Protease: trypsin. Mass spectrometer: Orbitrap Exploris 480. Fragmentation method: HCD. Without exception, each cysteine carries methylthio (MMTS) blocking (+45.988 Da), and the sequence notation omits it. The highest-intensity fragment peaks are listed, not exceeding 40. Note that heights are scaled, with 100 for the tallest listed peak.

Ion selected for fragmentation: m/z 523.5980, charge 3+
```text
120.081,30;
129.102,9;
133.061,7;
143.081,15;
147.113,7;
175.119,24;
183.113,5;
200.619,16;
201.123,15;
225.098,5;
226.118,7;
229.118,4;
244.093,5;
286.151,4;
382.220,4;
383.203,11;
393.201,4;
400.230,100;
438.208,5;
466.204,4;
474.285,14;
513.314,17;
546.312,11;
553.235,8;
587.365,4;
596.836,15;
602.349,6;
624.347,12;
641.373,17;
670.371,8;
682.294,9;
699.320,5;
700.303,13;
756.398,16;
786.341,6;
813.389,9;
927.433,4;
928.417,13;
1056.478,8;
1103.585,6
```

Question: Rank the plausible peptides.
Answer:
1) AAN[Deamidated]AHSFIDQLPQR (prob. 0.95)

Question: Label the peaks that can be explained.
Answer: Imm-F (120.081), b2 (143.081), y1 (175.119), y3^2 (200.619), int ID-CO (201.123), int HS (225.098), int PQ (226.118), int ID (229.118), int DQ (244.093), y2-NH3 (286.151), y3-H2O (382.220), y3-NH3 (383.203), y3 (400.230), a5 (438.208), b5 (466.204), y4 (513.314), b6 (553.235), y5-NH3 (624.347), y5 (641.373), b7-H2O (682.294), b7 (700.303), y6 (756.398), b8 (813.389), b9 (928.417), b10 (1056.478), y9 (1103.585)

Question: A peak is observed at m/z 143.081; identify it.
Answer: The m/z 143.081 peak is b2, meaning the first 2 residues (AA), charge 1+.

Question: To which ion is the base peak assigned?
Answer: You are looking at y3 at m/z 400.230, which corresponds to the last 3 residues (PQR), charge 1+.